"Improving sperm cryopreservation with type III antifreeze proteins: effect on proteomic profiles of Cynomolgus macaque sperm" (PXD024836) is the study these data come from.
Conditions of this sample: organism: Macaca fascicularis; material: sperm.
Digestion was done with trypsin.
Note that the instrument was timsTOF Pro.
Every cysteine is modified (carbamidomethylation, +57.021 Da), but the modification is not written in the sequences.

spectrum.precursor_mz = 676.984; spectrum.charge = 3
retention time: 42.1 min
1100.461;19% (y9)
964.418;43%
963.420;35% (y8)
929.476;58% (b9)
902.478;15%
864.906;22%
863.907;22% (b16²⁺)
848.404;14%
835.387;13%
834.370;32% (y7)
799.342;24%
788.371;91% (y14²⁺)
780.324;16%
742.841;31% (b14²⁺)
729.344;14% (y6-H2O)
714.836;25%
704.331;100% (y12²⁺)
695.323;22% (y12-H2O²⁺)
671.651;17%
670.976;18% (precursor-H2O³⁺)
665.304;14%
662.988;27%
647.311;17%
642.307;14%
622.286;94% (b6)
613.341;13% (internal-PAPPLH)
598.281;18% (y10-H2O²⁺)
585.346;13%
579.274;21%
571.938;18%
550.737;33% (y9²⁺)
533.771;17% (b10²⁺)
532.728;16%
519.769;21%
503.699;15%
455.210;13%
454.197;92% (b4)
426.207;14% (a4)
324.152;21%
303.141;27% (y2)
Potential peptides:
* (carb)-SSVHPAPPLHESMALEHF (confidence 0.35)